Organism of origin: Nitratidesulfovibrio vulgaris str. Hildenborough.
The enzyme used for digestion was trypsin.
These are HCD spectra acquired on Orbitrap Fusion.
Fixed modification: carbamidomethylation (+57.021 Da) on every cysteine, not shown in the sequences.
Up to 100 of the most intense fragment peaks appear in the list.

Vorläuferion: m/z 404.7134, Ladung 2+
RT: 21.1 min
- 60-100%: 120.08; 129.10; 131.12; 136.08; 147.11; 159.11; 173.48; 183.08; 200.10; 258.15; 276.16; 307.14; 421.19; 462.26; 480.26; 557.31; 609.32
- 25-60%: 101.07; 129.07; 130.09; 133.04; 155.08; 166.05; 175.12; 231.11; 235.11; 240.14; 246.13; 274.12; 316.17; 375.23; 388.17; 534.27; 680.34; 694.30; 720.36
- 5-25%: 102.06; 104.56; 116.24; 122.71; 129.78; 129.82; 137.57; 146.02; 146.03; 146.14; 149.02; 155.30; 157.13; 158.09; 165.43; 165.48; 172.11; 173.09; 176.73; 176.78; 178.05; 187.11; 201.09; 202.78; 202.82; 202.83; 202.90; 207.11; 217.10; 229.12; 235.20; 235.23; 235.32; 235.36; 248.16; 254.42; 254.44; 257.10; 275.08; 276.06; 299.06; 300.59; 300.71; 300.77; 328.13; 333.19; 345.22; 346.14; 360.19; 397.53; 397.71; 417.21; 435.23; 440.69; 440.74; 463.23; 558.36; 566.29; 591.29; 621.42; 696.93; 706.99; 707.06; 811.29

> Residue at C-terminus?
K, lysine.

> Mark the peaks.
y2-18 258.15 | b2 200.10 | y1 147.11 | y5 609.32 | y1-18 129.10 | b2-17 183.08 | y4 462.26 | y2 276.16 | immonium F 120.08 | immonium Q 101.07 | y1-17 130.09 | y6-17 720.36 | y3 375.23 | immonium E 102.06 | y6-18^2 360.19 | a2 172.11

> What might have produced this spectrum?
1) AQFSVEK | 98%

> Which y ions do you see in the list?
y1, y2, y3, y4 and y5.